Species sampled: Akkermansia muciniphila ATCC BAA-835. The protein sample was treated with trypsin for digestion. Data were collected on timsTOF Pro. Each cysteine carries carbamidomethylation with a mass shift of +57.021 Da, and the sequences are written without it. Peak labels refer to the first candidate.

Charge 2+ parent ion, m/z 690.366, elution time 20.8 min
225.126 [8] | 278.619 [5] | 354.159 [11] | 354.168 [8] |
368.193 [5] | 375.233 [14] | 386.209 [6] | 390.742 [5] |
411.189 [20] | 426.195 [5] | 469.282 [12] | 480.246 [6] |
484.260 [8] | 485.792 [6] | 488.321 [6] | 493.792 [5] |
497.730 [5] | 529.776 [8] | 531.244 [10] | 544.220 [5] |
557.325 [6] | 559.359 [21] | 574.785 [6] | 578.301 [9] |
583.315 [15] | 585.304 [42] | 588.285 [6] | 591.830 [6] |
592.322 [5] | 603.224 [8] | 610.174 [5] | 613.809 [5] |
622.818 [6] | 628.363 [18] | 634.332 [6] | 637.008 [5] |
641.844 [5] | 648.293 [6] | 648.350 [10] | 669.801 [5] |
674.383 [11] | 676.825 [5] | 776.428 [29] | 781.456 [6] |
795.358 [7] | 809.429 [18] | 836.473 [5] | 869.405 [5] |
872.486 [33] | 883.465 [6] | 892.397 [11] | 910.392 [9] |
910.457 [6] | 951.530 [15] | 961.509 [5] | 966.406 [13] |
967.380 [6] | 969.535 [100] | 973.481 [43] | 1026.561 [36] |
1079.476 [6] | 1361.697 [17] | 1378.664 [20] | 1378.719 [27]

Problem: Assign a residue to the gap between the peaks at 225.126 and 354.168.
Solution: Between the peaks lies a gap of 129.042, matching glutamate (E), for which the residue mass is 129.043.

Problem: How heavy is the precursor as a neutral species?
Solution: By the relation M = (m/z − 1.00728) × 2, M is 1378.717 Da.

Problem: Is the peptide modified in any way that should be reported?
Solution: Yes, record cyclisation to pyroglutamate on the N-terminus.

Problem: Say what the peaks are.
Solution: y3+ 375.233, y4+ 488.321, y5+ 559.359, y6+ 674.383, y8+ 872.486, y9+ 969.535, y10+ 1026.561, y11++ 578.301, b2+ 225.126, b3+ 354.168, b4+ 411.189, b9+ 892.397, y9-H2O+ 951.530

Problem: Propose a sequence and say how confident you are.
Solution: [-17.0265]-QLEGPPTDALLSR, 0.90

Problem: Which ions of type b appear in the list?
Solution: b2, b3, b4 and b9.